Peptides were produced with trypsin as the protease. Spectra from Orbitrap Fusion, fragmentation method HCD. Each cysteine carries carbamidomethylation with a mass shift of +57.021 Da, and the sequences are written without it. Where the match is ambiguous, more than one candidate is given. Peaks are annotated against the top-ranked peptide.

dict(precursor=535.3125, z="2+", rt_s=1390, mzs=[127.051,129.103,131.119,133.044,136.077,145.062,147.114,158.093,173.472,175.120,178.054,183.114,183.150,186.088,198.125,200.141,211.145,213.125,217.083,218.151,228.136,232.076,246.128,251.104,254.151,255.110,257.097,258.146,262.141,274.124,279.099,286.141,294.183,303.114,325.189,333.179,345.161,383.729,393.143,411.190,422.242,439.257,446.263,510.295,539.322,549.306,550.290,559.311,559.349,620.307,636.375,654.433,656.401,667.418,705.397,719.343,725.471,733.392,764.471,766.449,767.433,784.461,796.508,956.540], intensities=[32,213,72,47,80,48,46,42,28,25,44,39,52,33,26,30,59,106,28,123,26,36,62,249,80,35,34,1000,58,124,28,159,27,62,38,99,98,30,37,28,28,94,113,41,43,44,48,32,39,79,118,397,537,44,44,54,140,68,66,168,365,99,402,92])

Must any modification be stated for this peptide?
No.

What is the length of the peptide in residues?
Length: 10 residues.

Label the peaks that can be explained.
175.12  y1 +R
654.43  y6
725.47  y7 +A
796.51  y8 +A
956.54  y9 +C
274.12  b2 +IC
345.16  b3 +A
158.09  y1-NH3
246.13  a2
303.11  internal-CAA
133.04  imm. C(cam)

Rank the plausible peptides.
#1 ICAAPVLLGR (prob. 99%)

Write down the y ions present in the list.
y1, y6, y7, y8 and y9.